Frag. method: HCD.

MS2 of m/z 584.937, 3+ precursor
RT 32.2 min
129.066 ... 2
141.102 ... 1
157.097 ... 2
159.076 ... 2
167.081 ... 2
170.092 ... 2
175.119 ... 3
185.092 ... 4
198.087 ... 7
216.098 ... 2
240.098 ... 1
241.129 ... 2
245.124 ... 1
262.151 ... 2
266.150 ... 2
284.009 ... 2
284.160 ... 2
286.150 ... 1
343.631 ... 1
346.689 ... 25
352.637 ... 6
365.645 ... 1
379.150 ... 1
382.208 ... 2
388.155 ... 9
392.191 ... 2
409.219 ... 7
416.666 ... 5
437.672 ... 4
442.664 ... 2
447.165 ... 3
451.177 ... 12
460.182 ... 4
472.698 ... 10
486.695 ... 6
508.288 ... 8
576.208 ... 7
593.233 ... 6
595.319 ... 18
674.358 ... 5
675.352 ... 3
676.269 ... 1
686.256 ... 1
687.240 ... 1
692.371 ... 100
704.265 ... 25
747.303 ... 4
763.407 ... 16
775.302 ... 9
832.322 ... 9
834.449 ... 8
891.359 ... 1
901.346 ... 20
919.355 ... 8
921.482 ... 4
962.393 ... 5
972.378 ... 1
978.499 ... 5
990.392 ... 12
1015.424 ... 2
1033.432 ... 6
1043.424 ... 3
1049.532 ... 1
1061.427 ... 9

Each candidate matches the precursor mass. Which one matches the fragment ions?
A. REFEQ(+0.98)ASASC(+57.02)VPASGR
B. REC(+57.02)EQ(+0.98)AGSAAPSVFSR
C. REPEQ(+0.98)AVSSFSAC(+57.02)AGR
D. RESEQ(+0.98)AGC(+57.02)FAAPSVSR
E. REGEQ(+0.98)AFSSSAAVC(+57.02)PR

Answer: B
Ion matches (b and y): 2 for A, 24 for B, 2 for C, 6 for D and 2 for E.

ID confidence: 0.99
Ions assigned: 692.371 -> y6, 704.265 -> b5, 346.689 -> y6(2+), 901.346 -> b8-18, 595.319 -> y5, 763.407 -> y7, 451.177 -> b8-18(2+), 990.392 -> b9, 388.155 -> b6(2+), 1061.427 -> b10, 832.322 -> b7, 775.302 -> b6, 919.355 -> b8, 508.288 -> y4, 834.449 -> y8, 409.219 -> y3, 198.087 -> internal AGS-18, 352.637 -> b5(2+), 486.695 -> b9-18(2+), 1033.432 -> a10, 978.499 -> y10, 416.666 -> b7(2+), 674.358 -> y6-18, 962.393 -> a9, 460.182 -> b8(2+), 185.092 -> internal PS, 747.303 -> a6, 921.482 -> y9, 175.119 -> y1, 1043.424 -> b10-18, 392.191 -> y3-17, 157.097 -> internal PS-28, 266.150 -> internal PSV-18, 216.098 -> internal AGS, 382.208 -> y7(2+), 262.151 -> y2, 159.076 -> internal SA, 284.160 -> internal PSV, 129.066 -> internal AG, 167.081 -> internal PS-18, 891.359 -> a8, 972.378 -> b9-18, 286.150 -> b2, 676.269 -> a5, 687.240 -> b5-17, 245.124 -> y2-17, 686.256 -> b5-18, 343.631 -> b5-18(2+), 1049.532 -> y11, 379.150 -> b6-18(2+)